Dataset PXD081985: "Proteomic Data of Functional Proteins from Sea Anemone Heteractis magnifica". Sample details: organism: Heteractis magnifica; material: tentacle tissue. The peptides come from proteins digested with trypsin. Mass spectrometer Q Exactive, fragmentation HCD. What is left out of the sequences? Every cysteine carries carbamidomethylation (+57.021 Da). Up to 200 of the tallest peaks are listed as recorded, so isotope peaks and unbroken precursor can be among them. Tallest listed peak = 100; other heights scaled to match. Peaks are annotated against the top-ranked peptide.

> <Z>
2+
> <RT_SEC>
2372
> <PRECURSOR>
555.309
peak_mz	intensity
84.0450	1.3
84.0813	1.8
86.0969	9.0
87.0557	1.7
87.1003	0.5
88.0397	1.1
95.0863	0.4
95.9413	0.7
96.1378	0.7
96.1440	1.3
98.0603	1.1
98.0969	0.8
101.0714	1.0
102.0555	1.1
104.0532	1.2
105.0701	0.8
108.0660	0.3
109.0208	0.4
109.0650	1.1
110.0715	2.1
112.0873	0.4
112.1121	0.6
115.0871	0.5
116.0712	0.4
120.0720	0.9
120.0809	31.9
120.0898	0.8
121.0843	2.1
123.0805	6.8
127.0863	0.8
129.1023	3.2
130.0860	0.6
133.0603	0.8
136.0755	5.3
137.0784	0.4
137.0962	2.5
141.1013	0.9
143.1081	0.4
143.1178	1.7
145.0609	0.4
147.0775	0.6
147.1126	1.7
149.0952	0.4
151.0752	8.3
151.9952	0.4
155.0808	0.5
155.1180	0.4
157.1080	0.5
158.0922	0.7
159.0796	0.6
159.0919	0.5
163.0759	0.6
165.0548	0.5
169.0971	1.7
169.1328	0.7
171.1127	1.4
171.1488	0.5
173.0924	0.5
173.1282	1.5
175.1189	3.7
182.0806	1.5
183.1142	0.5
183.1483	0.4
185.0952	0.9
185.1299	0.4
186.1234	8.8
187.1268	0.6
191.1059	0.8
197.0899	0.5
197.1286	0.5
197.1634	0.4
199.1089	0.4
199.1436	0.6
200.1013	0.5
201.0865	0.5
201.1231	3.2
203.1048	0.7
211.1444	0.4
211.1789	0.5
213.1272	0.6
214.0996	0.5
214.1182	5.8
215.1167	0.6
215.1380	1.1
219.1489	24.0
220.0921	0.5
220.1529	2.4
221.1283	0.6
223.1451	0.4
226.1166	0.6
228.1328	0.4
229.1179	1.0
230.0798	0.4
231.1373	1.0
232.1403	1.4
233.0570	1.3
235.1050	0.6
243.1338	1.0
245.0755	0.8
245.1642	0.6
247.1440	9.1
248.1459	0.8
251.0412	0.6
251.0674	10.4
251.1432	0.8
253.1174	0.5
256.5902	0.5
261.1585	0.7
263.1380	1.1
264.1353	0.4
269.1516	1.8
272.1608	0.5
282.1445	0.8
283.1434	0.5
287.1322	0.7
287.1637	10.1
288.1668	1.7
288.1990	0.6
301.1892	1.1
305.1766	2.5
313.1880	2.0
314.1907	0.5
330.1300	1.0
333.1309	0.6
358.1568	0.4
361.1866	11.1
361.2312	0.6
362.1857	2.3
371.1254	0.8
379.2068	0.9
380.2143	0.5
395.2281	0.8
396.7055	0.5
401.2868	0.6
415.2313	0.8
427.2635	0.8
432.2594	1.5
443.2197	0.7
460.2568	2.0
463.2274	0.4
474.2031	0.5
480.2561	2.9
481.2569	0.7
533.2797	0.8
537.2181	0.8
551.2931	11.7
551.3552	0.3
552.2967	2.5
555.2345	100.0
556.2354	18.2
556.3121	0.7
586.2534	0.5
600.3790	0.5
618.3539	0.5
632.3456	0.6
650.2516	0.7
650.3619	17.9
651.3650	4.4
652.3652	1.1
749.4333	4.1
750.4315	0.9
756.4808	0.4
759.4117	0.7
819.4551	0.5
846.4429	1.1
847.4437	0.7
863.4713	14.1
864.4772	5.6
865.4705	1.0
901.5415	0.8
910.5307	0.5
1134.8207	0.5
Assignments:
F immonium 120.0809
a2+ 219.1489
y6+ 650.3619
y8+ 863.4713
y5+ 551.2931
b3+ 361.1866
b2+ 247.1440
int. VN-CO 186.1234
int. VN 214.1182
y8+ 13C 864.4772
y6+ 13C 651.3650
y7+ 749.4333
y1+ 175.1189
y4+ 480.2561
y5+ 13C 552.2967
a2+ 13C 220.1529
F immonium 13C 121.0843
int. VNV 313.1880
b4+ 460.2568
N immonium 87.0557
int. VA-CO 143.1178
a4+ 432.2594
int. VA 171.1127
y2+ 232.1403
y6+ 13C2 652.3652
y8-NH3+ 846.4429
y7+ 13C 750.4315
y3+ 379.2068
b2+ 13C 248.1459
y5-H2O+ 533.2797
y8-NH3+ 13C 847.4437
y1-NH3+ 158.0922
y4+ 13C 481.2569
y2-NH3+ 215.1167
y6-H2O+ 632.3456
int. VV 199.1436
int. VN-CO 13C 187.1268
int. AT 173.0924
int. VV-CO 171.1488
int. AT-H2O 155.0808
int. VAT 272.1608
y1-H2O+ 157.1080
int. VNV 13C 314.1907
y4-NH3+ 463.2274
R-NH3 immonium 112.0873
Proposed sequence: FVNVVATFGR
Confidence in the match: 0.99
Chemical formula: C52H80N14O13
Calculated monoisotopic mass: 1108.6029 Da
Share of listed intensity explained: 41%
Backbone bonds with an ion: 8 of 9
Measured neutral mass: 1108.603 Da
Residues whose order the peaks leave open: F1-V2